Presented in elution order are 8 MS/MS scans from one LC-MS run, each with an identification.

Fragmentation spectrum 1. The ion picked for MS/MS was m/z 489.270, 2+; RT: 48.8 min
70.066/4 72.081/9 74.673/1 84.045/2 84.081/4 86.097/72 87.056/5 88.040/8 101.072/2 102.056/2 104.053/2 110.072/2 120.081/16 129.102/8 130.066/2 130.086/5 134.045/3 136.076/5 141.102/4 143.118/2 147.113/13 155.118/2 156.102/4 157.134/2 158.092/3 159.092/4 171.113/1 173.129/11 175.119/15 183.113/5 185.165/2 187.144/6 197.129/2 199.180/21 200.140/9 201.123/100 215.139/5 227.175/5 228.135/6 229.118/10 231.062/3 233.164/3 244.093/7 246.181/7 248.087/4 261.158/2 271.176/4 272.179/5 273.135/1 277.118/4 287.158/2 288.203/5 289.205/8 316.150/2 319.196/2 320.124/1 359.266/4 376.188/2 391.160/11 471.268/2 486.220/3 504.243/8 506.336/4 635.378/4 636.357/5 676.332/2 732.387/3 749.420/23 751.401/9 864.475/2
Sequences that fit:
1) DINEFLVK (confidence 0.99)
PTMs: none; Formula: C45H72N10O14
Ions assigned: 72.081 is immonium V; 84.045 is immonium E-H2O; 84.081 is immonium K-NH3; 86.097 is immonium L/I; 87.056 is immonium N; 88.040 is a1; 102.056 is immonium E; 120.081 is immonium F; 129.102 is y1-H2O; 130.086 is y1-NH3; 147.113 is y1; 200.140 is internal-IN-CO; 201.123 is a2; 228.135 is internal-IN; 229.118 is b2; 233.164 is internal-FL-CO; 244.093 is internal-NE; 246.181 is y2; 261.158 is internal-FL; 277.118 is internal-EF; 359.266 is y3; 391.160 is internal-NEF; 504.243 is internal-INEF; 506.336 is y4; 635.378 is y5; 732.387 is y6-NH3; 749.420 is y6

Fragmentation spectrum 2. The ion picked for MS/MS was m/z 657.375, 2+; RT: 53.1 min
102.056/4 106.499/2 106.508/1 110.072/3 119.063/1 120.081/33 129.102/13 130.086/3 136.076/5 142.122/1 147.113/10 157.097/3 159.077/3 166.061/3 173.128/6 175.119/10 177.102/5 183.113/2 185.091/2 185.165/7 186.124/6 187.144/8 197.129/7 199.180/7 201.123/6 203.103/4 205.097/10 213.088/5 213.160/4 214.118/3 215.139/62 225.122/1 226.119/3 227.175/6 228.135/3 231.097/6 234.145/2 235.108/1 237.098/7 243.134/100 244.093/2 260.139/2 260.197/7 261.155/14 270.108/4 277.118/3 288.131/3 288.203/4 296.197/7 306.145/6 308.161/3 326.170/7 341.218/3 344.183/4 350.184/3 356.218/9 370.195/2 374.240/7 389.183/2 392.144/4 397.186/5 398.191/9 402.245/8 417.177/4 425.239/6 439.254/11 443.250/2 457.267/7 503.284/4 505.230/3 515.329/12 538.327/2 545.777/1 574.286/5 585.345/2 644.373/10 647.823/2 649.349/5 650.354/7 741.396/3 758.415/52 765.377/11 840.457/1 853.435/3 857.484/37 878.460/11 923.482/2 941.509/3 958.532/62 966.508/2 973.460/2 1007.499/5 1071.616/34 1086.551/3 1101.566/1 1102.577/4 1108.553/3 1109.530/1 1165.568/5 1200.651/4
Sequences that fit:
1) LEITVNELNIR (confidence 0.99)
PTMs: none; Formula: C57H100N16O19
Ions assigned: 102.056 is immonium E; 173.128 is internal-TV-CO; 175.119 is y1; 183.113 is internal-TV-H2O; 186.124 is internal-VN-CO; 201.123 is internal-TV; 214.118 is internal-VN; 215.139 is a2; 225.122 is b2-H2O; 228.135 is internal-LN; 243.134 is b2; 244.093 is internal-NE; 288.203 is y2; 326.170 is internal-EIT-H2O; 341.218 is internal-LNI; 344.183 is internal-EIT; 356.218 is b3; 402.245 is y3; 439.254 is b4-H2O; 443.250 is internal-EITV; 457.267 is b4; 515.329 is y4; 538.327 is b5-H2O; 644.373 is y5; 741.396 is y6-NH3; 758.415 is y6; 840.457 is y7-NH3; 857.484 is y7; 941.509 is y8-NH3; 958.532 is y8; 1071.616 is y9; 1200.651 is y10

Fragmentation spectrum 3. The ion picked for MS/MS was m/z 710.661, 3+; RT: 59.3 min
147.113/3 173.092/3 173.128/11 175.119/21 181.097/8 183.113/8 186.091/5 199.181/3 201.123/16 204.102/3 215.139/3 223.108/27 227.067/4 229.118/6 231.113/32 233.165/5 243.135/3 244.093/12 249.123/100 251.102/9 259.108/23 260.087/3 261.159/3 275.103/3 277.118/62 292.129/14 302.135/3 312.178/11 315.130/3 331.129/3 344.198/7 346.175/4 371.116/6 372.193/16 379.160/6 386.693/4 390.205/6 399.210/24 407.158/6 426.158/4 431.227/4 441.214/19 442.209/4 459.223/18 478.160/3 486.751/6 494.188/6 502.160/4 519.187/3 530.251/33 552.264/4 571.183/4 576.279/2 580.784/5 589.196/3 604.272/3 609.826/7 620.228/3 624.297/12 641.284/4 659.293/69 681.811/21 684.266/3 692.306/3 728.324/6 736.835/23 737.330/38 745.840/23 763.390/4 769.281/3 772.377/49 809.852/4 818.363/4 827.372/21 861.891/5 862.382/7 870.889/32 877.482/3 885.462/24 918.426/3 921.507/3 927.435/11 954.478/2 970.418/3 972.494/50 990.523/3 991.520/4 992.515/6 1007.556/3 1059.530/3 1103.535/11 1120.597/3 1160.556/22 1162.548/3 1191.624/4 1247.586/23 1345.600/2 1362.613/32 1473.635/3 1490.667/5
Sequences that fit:
1) EFLSYQDSGMSLIEMSHR (confidence 0.99)
PTMs: none; Formula: C91H140N24O31S2
Ions assigned: 173.128 is internal-LS-CO; 175.119 is y1; 183.113 is internal-LS-H2O; 201.123 is internal-LS; 215.139 is internal-IE-CO; 223.108 is internal-SY-CO; 233.165 is internal-FL-CO; 243.135 is internal-IE; 244.093 is internal-QD; 249.123 is a2; 251.102 is internal-SY; 259.108 is b2-H2O; 260.087 is internal-DSG; 261.159 is internal-FL; 277.118 is b2; 292.129 is internal-YQ; 312.178 is y2; 372.193 is b3-H2O; 379.160 is internal-SYQ; 386.693 is y6++; 390.205 is b3; 399.210 is y3; 407.158 is internal-YQD; 459.223 is b4-H2O; 486.751 is y8++; 494.188 is internal-SYQD; 530.251 is y4; 580.784 is y10++; 624.297 is y11++; 641.284 is y5-H2O; 659.293 is y5; 681.811 is y12++; 736.835 is y13-H2O++; 737.330 is y13-NH3++; 745.840 is y13++; 772.377 is y6; 818.363 is y14-H2O++; 827.372 is y14++; 862.382 is y15-NH3++; 870.889 is y15++; 885.462 is y7; 918.426 is y16-H2O++; 927.435 is y16++; 954.478 is y8-H2O; 970.418 is b8; 972.494 is y8; 1103.535 is y9; 1160.556 is y10; 1247.586 is y11; 1345.600 is y12-NH3; 1362.613 is y12; 1473.635 is y13-NH3; 1490.667 is y13

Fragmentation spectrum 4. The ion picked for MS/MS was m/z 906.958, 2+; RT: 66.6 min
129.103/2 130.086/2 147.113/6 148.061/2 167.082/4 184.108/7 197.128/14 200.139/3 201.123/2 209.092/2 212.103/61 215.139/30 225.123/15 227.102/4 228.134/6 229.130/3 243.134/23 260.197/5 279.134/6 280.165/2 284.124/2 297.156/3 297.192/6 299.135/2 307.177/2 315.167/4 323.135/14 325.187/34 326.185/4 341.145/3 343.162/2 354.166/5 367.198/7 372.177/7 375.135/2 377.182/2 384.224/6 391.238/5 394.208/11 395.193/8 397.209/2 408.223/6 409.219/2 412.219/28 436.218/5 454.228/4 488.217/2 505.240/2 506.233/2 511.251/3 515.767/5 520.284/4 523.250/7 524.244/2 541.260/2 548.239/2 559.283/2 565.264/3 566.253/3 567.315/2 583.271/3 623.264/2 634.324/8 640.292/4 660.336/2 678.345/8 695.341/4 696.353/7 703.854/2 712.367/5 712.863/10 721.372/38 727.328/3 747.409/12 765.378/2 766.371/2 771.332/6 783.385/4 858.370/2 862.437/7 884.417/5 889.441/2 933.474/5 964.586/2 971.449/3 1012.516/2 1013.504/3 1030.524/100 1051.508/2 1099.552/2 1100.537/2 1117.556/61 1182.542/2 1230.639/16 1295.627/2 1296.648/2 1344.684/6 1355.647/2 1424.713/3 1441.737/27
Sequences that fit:
1) ELEPNLSPADLNEMIK (confidence 0.99)
PTMs: none; Formula: C78H129N19O28S
Ions assigned: 129.103 is y1-H2O; 130.086 is y1-NH3; 147.113 is y1; 184.108 is internal-PN-CO; 200.139 is internal-NL-CO; 201.123 is internal-LS; 209.092 is internal-EP-H2O; 212.103 is internal-PN; 215.139 is a2; 225.123 is b2-H2O; 227.102 is internal-EP; 228.134 is internal-NL; 243.134 is b2; 260.197 is y2; 284.124 is internal-PAD; 297.156 is internal-NLS-H2O; 315.167 is internal-NLS; 323.135 is internal-EPN-H2O; 325.187 is internal-PNL; 341.145 is internal-EPN; 343.162 is internal-DLN; 354.166 is b3-H2O; 372.177 is b3; 375.135 is internal-NEM; 391.238 is y3; 397.209 is internal-PADL; 412.219 is internal-PNLS; 454.228 is internal-LEPN; 488.217 is internal-LNEM; 511.251 is internal-PADLN; 515.767 is y9++; 520.284 is y4; 559.283 is y10++; 565.264 is b5-H2O; 583.271 is b5; 634.324 is y5; 640.292 is internal-PADLNE; 678.345 is b6-H2O; 696.353 is b6; 712.367 is y13-H2O++; 712.863 is y13-NH3++; 721.372 is y13++; 747.409 is y6; 765.378 is b7-H2O; 783.385 is b7; 862.437 is y7; 933.474 is y8; 1012.516 is y9-H2O; 1013.504 is y9-NH3; 1030.524 is y9; 1099.552 is y10-H2O; 1100.537 is y10-NH3; 1117.556 is y10; 1230.639 is y11; 1344.684 is y12; 1424.713 is y13-NH3; 1441.737 is y13

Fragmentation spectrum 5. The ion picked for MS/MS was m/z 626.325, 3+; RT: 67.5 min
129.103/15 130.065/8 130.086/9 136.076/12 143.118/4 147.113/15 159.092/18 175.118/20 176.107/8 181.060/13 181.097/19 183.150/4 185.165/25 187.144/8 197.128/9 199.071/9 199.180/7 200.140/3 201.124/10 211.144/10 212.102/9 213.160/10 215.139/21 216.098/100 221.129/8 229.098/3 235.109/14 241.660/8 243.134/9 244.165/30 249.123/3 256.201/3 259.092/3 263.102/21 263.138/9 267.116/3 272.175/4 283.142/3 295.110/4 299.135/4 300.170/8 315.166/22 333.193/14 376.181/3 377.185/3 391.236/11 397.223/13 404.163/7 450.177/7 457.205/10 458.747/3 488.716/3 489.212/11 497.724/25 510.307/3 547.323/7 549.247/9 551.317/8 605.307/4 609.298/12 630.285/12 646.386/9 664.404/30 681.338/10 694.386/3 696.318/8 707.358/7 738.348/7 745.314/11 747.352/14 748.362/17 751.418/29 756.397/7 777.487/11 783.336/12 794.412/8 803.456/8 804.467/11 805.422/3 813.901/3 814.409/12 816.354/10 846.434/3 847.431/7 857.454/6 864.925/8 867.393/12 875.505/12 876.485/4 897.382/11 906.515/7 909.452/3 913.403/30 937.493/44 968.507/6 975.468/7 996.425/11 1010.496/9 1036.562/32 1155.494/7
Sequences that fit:
1) VLPIWINQPADYYER (confidence 0.90)
PTMs: none; Formula: C89H129N21O24
Ions assigned: 136.076 is immonium Y; 159.092 is immonium W; 175.118 is y1; 185.165 is a2; 213.160 is b2; 457.205 is y7++; 630.285 is y4; 745.314 is y5; 816.354 is y6; 913.403 is y7; 1155.494 is y9

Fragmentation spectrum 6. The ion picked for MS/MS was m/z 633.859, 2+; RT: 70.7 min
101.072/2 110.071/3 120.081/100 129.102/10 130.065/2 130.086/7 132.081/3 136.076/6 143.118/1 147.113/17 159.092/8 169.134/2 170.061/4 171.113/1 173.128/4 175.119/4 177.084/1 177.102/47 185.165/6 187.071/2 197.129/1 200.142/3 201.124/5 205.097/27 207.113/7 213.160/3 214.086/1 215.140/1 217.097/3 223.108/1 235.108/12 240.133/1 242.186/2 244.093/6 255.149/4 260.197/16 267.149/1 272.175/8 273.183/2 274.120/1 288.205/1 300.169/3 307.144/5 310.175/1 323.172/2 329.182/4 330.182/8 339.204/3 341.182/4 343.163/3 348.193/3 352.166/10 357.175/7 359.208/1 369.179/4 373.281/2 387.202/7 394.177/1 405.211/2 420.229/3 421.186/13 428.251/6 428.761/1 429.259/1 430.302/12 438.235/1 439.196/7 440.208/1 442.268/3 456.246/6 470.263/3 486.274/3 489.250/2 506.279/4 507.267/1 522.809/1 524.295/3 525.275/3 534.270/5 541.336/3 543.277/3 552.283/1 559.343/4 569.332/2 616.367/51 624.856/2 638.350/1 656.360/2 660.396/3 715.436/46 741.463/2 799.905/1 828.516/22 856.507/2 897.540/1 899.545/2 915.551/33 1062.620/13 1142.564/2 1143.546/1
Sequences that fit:
1) GFFSLVGEGIIK (confidence 0.99)
PTMs: none; Formula: C61H95N13O16
Ions assigned: 120.081 is immonium F; 129.102 is y1-H2O; 130.086 is y1-NH3; 143.118 is internal-GI-CO; 147.113 is y1; 171.113 is internal-GI; 173.128 is internal-SL-CO; 177.102 is a2; 185.165 is internal-LV-CO; 187.071 is internal-GE; 201.124 is internal-SL; 205.097 is b2; 207.113 is internal-FS-CO; 213.160 is internal-LV; 217.097 is internal-FS-H2O; 235.108 is internal-FS; 242.186 is y2-H2O; 244.093 is internal-GEG; 260.197 is y2; 330.182 is internal-FSL-H2O; 343.163 is internal-VGEG; 348.193 is internal-FSL; 352.166 is b3; 357.175 is internal-GEGI; 373.281 is y3; 421.186 is b4-H2O; 430.302 is y4; 439.196 is b4; 522.809 is y10-H2O++; 534.270 is b5-H2O; 541.336 is y5-H2O; 552.283 is b5; 559.343 is y5; 616.367 is y6; 624.856 is parent-H2O++; 715.436 is y7; 828.516 is y8; 897.540 is y9-H2O; 915.551 is y9; 1062.620 is y10

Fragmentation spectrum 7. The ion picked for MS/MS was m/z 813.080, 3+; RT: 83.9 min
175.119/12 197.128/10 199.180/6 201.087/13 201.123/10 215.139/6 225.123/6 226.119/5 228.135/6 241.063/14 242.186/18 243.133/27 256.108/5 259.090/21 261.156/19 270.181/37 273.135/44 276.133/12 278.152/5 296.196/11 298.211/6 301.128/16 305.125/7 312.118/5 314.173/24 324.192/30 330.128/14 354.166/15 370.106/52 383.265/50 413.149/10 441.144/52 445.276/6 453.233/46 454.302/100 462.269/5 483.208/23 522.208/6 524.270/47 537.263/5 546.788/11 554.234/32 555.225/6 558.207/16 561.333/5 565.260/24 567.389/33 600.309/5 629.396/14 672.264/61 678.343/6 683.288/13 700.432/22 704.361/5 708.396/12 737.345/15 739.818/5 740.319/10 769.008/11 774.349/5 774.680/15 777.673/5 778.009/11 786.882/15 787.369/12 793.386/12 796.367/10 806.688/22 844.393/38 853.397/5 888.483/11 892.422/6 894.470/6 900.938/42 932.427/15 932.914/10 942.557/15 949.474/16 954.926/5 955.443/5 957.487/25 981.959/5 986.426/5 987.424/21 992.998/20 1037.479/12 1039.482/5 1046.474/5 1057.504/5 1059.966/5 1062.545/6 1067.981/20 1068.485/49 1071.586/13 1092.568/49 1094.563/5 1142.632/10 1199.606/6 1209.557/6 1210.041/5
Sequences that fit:
1) (pyro)-QVIEALIDVNC(cam)HINALNFENK (confidence 0.99)
PTMs: cyclisation to pyroglutamate on the N-terminus and carbamidomethylation on C11; Formula: C107H169N29O34S
Ions assigned: 261.156 is y2; 296.196 is a3; 298.211 is internal-ALI; 324.192 is b3; 453.233 is b4; 524.270 is b5; 537.263 is y4; 600.309 is y10++; 737.345 is y12++; 786.882 is y13++; 793.386 is b14-NH3++; 844.393 is y14++; 892.422 is y15-NH3++; 900.938 is y15++; 949.474 is y8; 957.487 is y16++; 992.998 is y17++; 1057.504 is y18++; 1062.545 is y9; 1199.606 is y10

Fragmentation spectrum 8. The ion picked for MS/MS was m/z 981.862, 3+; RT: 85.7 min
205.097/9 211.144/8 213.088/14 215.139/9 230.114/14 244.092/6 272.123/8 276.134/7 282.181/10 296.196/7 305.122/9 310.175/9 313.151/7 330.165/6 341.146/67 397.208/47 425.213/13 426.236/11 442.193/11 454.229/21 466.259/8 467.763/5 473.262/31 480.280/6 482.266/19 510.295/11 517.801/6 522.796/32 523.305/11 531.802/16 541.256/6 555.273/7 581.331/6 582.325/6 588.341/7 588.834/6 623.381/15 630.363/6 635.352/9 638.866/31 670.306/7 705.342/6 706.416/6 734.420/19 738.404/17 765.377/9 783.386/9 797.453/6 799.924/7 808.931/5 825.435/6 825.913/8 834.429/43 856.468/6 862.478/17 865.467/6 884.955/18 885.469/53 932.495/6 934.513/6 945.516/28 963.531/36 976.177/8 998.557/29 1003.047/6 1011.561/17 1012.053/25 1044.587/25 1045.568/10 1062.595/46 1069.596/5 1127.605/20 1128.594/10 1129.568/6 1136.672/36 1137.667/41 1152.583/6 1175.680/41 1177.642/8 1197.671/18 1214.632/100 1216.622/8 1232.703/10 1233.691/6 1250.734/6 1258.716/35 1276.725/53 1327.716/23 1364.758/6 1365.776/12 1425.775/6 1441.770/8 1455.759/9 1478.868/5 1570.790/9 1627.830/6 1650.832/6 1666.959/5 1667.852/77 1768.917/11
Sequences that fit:
1) LSSHPIVQTVLTPDQISEIFDLISYK (confidence 0.99)
PTMs: none; Formula: C135H215N31O42
Ions assigned: 211.144 is internal-PI; 213.088 is internal-PD; 215.139 is internal-LT; 230.114 is internal-QT; 244.092 is internal-DQ; 310.175 is y2; 330.165 is internal-ISE; 341.146 is internal-PDQ; 397.208 is y3; 425.213 is b4; 442.193 is internal-TPDQ; 454.229 is internal-PDQI; 473.262 is b9-H2O++; 482.266 is b9++; 510.295 is y4; 522.796 is b10-H2O++; 531.802 is b10++; 588.341 is b11++; 623.381 is y5; 635.352 is b6; 638.866 is b12++; 670.306 is internal-PDQISE; 734.420 is b7; 738.404 is y6; 799.924 is b15-H2O++; 808.931 is b15++; 825.913 is y14-NH3++; 834.429 is y14++; 856.468 is b16-H2O++; 862.478 is b8; 884.955 is y15++; 885.469 is y7; 932.495 is y16-H2O++; 945.516 is b9-H2O; 963.531 is b9; 976.177 is parent-NH3+++; 998.557 is y8; 1044.587 is b10-H2O; 1045.568 is b10-NH3; 1062.595 is b10; 1127.605 is y9; 1152.583 is b21-NH3++; 1175.680 is b11; 1214.632 is y10; 1258.716 is b12-H2O; 1276.725 is b12; 1327.716 is y11; 1570.790 is y13; 1650.832 is y14-NH3; 1667.852 is y14; 1768.917 is y15

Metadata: Sample origin: Psylliodes chrysocephalus. Experimental condition: material: whole body, adult females (pool of 4). enzyme=trypsin. These are HCD spectra acquired on Q Exactive.